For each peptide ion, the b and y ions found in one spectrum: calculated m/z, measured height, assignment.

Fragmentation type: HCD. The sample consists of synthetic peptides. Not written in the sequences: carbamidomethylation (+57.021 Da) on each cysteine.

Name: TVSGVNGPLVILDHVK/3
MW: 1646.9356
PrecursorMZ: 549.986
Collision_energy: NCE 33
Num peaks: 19
147.113 265 y1
201.123 789 b2
246.181 104 y2
288.155 79 b3
306.179 32 y5++
383.240 371 y3
498.267 303 y4
517.324 189 y9++
545.835 79 y10++
602.856 49 y11++
611.351 555 y5
615.310 79 b7
724.435 999 y6
823.504 437 y7
825.446 36 b9
936.588 156 y8
1033.641 586 y9
1090.662 429 y10
1204.705 241 y11

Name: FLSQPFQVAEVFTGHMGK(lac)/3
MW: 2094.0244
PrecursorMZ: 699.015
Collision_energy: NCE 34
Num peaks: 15
110.071 284 y1++
219.134 229 y1
261.160 762 b2
301.142 85 y5++
348.192 289 b3
476.250 150 b4
544.255 103 y4
761.872 103 y13++
810.398 373 y14++
848.430 153 b7
1077.503 572 y9
1148.541 999 y10
1247.609 608 y11
1375.667 168 y12
1619.789 219 y14

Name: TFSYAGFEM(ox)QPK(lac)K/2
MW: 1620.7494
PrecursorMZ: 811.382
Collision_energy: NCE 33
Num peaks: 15
147.113 120 y1
249.123 531 b2
336.155 267 b3
347.229 111 y2
444.282 999 y3
562.276 18 y9++
570.256 23 b5
572.340 61 y4
719.376 120 y5
848.418 155 y6
995.487 131 y7
1052.508 515 y8
1123.545 332 y9
1286.609 71 y10
1373.641 145 y11

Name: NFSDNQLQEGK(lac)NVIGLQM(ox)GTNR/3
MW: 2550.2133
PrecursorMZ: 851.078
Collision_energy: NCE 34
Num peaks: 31
175.119 192 y1
262.119 218 b2
289.162 50 y2
349.151 36 b3
361.666 55 y6++
390.210 36 y3
418.208 39 y7++
447.231 248 y4
464.178 53 b4
503.261 45 y9++
578.221 66 b5
594.266 197 y5
667.305 20 b11++
706.279 145 b6
722.325 241 y6
724.326 20 b12++
773.860 29 b13++
819.363 133 b7
835.409 134 y7
892.431 999 y8
947.422 96 b8
987.507 57 y17++
1005.515 660 y9
1076.464 75 b9
1104.583 88 y10
1133.486 66 b10
1218.626 165 y11
1333.602 22 b11
1447.645 41 b12
1475.763 33 y13
1604.806 37 y14

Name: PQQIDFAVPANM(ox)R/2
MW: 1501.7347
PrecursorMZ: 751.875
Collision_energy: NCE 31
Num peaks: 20
175.119 866 y1
226.119 999 b2
354.177 503 b3
436.197 10 y3
467.261 40 b4
507.234 182 y4
575.290 38 y10++
582.288 141 b5
604.287 484 y5
639.319 17 y11++
703.348 148 y12++
703.356 148 y6
774.393 107 y7
800.394 113 b7
921.461 286 y8
996.515 27 b9
1036.488 124 y9
1067.552 28 b10
1149.572 109 y10
1277.631 336 y11

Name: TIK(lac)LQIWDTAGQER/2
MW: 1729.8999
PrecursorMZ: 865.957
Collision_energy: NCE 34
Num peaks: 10
175.119 851 y1
215.139 314 b2
415.255 477 b3
661.326 502 y6
776.353 283 y7
962.433 999 y8
1075.517 690 y9
1203.575 875 y10
1316.659 594 y11
1516.775 249 y12

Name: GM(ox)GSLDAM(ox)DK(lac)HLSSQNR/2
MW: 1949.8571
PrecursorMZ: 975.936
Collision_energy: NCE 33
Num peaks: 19
175.119 237 y1
205.064 80 b2
289.162 118 y2
349.118 95 b4
417.220 98 y3
504.252 329 y4
591.284 999 y5
652.307 124 y10++
687.825 202 y11++
704.369 718 y6
745.339 139 y12++
801.881 71 y13++
841.427 861 y7
873.907 115 y15++
1041.544 605 y8
1156.571 519 y9
1303.606 128 y10
1374.643 173 y11
1489.670 204 y12

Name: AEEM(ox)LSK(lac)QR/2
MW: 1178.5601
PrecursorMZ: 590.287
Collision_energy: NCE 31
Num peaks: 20
175.119 68 y1
201.087 191 b2
295.666 1 y4++
303.178 91 y2
330.130 75 b3
352.208 12 y5++
425.726 17 y6++
439.202 2 b7++
477.165 36 b4
490.247 16 y7++
503.232 2 b8++
503.294 91 y3
554.769 3 y8++
590.249 6 b5
590.326 999 y4
677.281 4 b6
703.410 228 y5
850.445 81 y6
979.488 84 y7
1005.456 2 b8